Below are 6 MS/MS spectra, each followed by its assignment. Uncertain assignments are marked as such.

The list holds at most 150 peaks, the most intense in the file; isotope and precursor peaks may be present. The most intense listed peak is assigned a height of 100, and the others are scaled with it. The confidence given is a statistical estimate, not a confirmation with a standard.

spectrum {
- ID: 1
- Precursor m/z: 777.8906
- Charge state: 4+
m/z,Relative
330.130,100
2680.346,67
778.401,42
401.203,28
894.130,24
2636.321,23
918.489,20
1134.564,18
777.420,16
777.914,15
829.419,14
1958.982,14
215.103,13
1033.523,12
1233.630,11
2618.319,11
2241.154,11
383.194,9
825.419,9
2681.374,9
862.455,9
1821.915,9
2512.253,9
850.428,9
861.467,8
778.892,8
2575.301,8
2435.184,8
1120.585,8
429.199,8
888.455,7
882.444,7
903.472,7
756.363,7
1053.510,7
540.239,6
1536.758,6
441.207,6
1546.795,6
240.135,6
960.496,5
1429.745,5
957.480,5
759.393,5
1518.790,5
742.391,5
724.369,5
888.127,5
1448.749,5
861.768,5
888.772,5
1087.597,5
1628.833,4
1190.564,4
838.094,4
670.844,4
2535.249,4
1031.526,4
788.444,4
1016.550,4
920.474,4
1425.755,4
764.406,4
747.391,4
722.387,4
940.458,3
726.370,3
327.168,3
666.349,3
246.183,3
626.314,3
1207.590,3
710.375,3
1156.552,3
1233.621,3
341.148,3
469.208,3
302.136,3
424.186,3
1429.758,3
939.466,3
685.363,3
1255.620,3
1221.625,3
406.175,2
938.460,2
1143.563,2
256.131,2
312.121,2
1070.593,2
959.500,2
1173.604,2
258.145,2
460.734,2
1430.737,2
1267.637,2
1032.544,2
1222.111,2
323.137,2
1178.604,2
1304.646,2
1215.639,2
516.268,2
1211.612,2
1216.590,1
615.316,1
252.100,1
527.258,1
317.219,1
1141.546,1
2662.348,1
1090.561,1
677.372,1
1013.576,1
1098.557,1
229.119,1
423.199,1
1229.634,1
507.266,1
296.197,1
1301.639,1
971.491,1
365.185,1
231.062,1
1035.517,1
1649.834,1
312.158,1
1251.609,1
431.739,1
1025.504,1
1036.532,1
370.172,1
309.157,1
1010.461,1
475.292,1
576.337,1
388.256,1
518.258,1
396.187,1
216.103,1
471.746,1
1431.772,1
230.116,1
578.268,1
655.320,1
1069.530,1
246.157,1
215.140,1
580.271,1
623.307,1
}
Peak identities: no ion series assigned
Match: unknown

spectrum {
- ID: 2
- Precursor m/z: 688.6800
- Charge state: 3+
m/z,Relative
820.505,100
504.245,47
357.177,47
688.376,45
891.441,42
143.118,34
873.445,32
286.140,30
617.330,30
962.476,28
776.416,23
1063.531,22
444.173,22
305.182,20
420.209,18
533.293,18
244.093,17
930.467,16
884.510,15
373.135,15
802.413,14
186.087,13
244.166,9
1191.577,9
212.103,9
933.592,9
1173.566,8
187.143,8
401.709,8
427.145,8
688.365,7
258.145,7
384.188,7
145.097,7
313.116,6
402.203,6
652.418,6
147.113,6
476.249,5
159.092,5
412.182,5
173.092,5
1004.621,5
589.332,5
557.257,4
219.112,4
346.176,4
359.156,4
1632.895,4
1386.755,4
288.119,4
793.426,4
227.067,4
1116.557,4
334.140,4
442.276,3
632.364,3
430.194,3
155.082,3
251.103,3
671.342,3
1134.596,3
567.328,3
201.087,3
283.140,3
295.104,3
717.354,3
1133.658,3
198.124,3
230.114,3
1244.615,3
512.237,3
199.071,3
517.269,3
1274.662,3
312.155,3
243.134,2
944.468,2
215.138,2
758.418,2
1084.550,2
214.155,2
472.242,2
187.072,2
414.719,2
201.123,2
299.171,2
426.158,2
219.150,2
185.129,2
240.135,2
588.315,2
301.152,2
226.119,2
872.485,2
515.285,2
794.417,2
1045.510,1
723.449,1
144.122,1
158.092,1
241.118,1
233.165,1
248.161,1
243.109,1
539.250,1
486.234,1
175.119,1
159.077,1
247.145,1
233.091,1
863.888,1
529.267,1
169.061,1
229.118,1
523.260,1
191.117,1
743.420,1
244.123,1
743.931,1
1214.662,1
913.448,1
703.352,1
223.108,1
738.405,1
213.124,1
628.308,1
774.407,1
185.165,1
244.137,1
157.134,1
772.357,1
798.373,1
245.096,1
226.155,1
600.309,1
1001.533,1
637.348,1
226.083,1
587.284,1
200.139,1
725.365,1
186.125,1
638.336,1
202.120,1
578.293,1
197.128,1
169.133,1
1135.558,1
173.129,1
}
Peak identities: 147.113 y(1) +K; 248.161 y(2) +T; 305.182 y(3) +G; 420.209 y(4) +D; 533.293 y(5) +I; 632.364 y(6) +V; 776.416 y(8) +SG; 891.441 y(9) +D; 962.476 y(10) +A; 1063.531 y(11) +T; 1191.577 y(13) +GA; 286.140 b(2) +[Carbamidomethyl]-ID; 357.177 b(3) +A; 504.245 b(4) +F; 617.330 b(5) +I; 802.413 b(7) +AN; 873.445 b(8) +A; 930.467 b(9) +G; 402.203 y(4)-H2O; 515.285 y(5)-H2O; 944.468 y(10)-H2O; 1045.510 y(11)-H2O; 523.260 y(11)-H2O^2; 1116.557 y(12)-H2O; 1173.566 y(13)-H2O; 587.284 y(13)-H2O^2; 1244.615 y(14)-H2O; 486.234 b(4)-H2O; 913.448 b(9)-NH3; 1084.550 b(11)-H2O; 143.118 a(1); 258.145 a(2); 476.249 a(4); 589.332 a(5); 145.097 AT-CO internal; 155.082 AT-H2O internal; 157.134 IA-CO internal; 158.092 AN-CO internal; 159.077 GT internal; 173.092 AT internal; 185.129 IA internal; 186.087 AN internal; 187.072 DA internal; 191.117 AF-CO internal; 201.123 ID-CO internal; 212.103 GAT-H2O internal; 219.112 AF internal; 229.118 ID internal; 230.114 GAT internal; 243.109 NAG internal; 288.119 TAD internal; 299.171 IAN internal; 301.152 AGAT internal; 334.140 DAF internal; 359.156 ATAD internal; 144.122 a(1) isotope
Match: [Carbamidomethyl]-IDAFIANAGATADSGVIDGTK
Estimated probability: 75%

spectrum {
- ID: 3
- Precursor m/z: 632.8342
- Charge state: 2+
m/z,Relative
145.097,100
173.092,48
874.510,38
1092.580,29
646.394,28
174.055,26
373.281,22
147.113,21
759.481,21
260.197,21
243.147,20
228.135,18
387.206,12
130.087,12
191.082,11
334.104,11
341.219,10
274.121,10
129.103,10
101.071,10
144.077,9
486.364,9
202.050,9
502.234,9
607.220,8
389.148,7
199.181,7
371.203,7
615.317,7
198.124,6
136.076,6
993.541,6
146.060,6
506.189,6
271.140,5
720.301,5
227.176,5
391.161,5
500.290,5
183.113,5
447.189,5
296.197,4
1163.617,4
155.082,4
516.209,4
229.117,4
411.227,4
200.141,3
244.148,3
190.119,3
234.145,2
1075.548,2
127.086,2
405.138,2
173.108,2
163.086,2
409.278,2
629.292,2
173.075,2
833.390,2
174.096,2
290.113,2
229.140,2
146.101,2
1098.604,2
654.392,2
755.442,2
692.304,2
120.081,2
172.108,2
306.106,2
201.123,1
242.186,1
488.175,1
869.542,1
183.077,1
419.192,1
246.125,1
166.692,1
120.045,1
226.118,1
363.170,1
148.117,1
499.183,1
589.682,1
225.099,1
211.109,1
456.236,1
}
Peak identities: 147.113 y(1) +K; 260.197 y(2) +L; 373.281 y(3) +L; 486.364 y(4) +I; 646.394 y(5) +C[Carbamidomethyl]; 759.481 y(6) +L; 874.510 y(7) +D; 1092.580 y(8) +W[Dioxidation]; 1163.617 y(9) +A; 173.092 b(2) +TA; 391.161 b(3) +W[Dioxidation]; 506.189 b(4) +D; 129.103 y(1)-H2O; 130.087 y(1)-NH3; 242.186 y(2)-H2O; 1075.548 y(8)-NH3; 155.082 b(2)-H2O; 488.175 b(4)-H2O; 145.097 a(2); 363.170 a(3); 199.181 IL-CO internal; 201.123 DL-CO internal; 227.176 IL internal; 229.117 DL internal; 246.125 LC[Carbamidomethyl]-CO internal; 274.121 LC[Carbamidomethyl] internal; 290.113 AW[Dioxidation] internal; 306.106 W[Dioxidation]D-CO internal; 334.104 W[Dioxidation]D internal; 387.206 LC[Carbamidomethyl]I internal; 389.148 DLC[Carbamidomethyl] internal; 405.138 AW[Dioxidation]D internal; 447.189 W[Dioxidation]DL internal; 500.290 LC[Carbamidomethyl]IL internal; 502.234 DLC[Carbamidomethyl]I internal; 607.220 W[Dioxidation]DLC[Carbamidomethyl] internal; 146.101 a(2) isotope; 148.117 y(1) isotope; 174.096 b(2) isotope
Match: TAW[Dioxidation]DLC[Carbamidomethyl]ILLK
Estimated probability: 90%
PTMs: dioxidation on W3 and carbamidomethylation on C6
Calculated mass: 1263.6533 Da

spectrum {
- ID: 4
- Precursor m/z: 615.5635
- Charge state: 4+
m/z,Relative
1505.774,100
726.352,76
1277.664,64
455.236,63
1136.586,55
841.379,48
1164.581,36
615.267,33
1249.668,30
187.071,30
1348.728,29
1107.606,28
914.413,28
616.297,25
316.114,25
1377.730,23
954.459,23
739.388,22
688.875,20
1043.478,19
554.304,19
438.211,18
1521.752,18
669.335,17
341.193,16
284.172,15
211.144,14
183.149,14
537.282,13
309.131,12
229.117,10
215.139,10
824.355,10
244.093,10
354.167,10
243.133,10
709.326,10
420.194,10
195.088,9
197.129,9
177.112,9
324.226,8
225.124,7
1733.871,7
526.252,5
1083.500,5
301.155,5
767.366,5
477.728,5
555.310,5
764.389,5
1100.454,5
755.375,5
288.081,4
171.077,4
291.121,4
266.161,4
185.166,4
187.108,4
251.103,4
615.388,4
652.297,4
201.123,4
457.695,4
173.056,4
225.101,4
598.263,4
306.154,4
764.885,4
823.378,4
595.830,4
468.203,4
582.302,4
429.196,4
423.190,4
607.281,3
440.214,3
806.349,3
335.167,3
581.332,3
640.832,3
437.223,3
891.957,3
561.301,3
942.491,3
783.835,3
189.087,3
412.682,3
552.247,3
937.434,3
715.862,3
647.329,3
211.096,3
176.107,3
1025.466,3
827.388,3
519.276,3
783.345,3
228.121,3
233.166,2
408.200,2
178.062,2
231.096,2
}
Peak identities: no ion series assigned
Match: unassigned

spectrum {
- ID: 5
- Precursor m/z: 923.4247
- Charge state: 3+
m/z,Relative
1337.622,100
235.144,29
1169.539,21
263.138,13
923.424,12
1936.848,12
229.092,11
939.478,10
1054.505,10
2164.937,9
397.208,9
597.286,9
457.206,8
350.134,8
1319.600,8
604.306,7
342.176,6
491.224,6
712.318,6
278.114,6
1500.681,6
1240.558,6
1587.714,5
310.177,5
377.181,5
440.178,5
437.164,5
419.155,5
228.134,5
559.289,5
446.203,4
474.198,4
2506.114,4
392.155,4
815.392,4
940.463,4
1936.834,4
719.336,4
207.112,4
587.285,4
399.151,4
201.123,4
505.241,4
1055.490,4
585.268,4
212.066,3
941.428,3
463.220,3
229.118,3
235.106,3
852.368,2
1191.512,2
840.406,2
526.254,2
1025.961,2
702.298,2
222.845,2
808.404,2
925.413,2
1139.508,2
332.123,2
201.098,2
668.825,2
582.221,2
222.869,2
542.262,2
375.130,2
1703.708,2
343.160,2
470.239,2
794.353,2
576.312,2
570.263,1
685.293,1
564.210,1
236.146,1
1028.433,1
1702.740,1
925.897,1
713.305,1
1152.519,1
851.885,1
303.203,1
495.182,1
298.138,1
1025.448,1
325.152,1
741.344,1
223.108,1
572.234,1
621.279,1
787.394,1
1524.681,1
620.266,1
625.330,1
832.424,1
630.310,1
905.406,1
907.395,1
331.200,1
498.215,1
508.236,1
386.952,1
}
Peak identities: 310.177 y(2) +YK; 397.208 y(3) +S; 526.254 y(4) +E; 597.286 y(5) +A; 712.318 y(6) +D; 840.406 y(7) +K; 939.478 y(8) +V; 470.239 y(8)^2; 1054.505 y(9) +D; 1169.539 y(10) +N[Deamidated]; 585.268 y(10)^2; 1240.558 y(11) +A; 1337.622 y(12) +P; 1500.681 y(13) +Y; 1587.714 y(14) +S; 794.353 y(14)^2; 1702.740 y(15) +D; 851.885 y(15)^2; 925.413 y(16)^2 +F; 1936.848 y(17) +S; 1025.448 y(18)^2 +I; 2164.937 y(19) +D; 1139.508 y(20)^2 +L; 2506.114 y(22) +NN; 263.138 b(2) +VY; 377.181 b(3) +N; 491.224 b(4) +N; 604.306 b(5) +L; 719.336 b(6) +D; 832.424 b(7) +I; 508.236 y(4)-H2O; 1152.519 y(10)-NH3; 1319.600 y(12)-H2O; 474.198 b(4)-NH3; 587.285 b(5)-NH3; 702.298 b(6)-NH3; 815.392 b(7)-NH3; 235.144 a(2); 576.312 a(5); 923.424 precursor^3; 201.098 NN-CO internal; 201.123 IS internal; 207.112 SF-CO internal; 228.134 NL internal; 229.092 NN internal; 229.118 LD internal; 235.106 SF internal; 278.114 YN internal; 332.123 SFD-H2O internal; 342.176 NNL internal; 343.160 NLD internal; 350.134 SFD internal; 392.155 YNN internal; 399.151 PAN[Deamidated]D internal; 437.164 SFDS internal; 457.206 NNLD internal; 463.220 DISF internal; 498.215 PAN[Deamidated]DV internal; 505.241 YNNL internal; 236.146 a(2) isotope
Match: VYNNLDISFDSYPAN[Deamidated]DVKDAESYK
Estimated probability: 95%
PTMs: deamidation on N15
Calculated mass: 2767.2501 Da

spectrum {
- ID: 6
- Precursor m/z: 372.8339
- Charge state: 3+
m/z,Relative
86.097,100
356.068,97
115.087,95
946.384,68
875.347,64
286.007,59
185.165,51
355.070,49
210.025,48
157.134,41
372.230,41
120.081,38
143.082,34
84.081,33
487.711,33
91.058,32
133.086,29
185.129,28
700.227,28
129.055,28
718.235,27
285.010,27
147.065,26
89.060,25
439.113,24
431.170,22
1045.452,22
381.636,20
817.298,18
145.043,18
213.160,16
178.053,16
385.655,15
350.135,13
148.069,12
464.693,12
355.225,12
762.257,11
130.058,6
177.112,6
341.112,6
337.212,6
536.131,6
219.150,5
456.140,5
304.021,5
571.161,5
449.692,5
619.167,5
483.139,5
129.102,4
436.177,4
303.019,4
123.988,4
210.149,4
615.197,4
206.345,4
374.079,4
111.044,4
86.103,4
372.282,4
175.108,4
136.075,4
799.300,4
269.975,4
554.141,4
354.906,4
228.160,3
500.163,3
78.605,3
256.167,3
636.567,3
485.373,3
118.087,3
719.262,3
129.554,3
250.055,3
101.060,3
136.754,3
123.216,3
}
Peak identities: 118.087 y(1) +V; 175.108 y(2) +G; 500.163 y(5) +D[Cation:Ca]AT; 615.197 y(6) +D; 762.257 y(7) +F; 1045.452 y(10) +AIV; 143.082 b(2) +AA; 256.167 b(3) +I; 115.087 a(2); 86.097 L/I immonium; 120.081 F immonium
Match: AAIVFDDATGV with a calcium ion in place of two protons (+37.947 Da) (unlocalised)
Estimated probability: 75%

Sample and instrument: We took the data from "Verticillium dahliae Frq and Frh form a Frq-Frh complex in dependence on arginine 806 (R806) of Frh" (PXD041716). Sample species: Verticillium dahliae JR2. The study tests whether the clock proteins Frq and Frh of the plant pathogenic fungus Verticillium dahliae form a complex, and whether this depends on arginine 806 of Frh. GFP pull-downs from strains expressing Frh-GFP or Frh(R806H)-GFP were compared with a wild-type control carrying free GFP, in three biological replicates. Enzymatic digestion was performed using trypsin. The experiment used Q Exactive HF as its mass spectrometer. Fragment peaks have been charge-reduced to 1+ wherever their charge could be determined.